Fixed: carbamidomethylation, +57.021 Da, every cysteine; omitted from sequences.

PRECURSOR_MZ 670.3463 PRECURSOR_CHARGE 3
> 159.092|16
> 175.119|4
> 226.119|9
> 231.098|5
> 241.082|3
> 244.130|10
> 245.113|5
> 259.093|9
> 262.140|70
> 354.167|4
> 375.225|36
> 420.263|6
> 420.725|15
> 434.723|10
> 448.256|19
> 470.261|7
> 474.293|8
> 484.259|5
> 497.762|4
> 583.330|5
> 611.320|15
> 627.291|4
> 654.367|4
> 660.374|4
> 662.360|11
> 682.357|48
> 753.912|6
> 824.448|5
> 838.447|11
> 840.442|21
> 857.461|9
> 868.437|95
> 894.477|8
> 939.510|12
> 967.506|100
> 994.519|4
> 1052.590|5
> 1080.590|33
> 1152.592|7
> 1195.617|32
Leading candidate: EELMGLAIGTHGANIQQAR (fairly high)
Explained intensity: 9%; Neutral mass: 2008.017 Da; Residues the ladder does not order: L3-M4, G5-T10, G12-A18
What each peak is:
175.119  y1
231.098  a2
241.082  b2-H2O
259.093  b2
354.167  b3-H2O
420.725  y8-NH3++
497.762  y9++
753.912  y15++
857.461  y8
994.519  y9

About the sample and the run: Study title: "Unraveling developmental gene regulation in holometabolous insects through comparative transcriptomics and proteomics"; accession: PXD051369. The specimen is from Bombyx mori. Experimental condition: material: whole animal; time: egg, freshly laid (white); stage: egg. Proteolytic enzyme: trypsin. MS2 spectra: HCD, acquired on Orbitrap Exploris 480.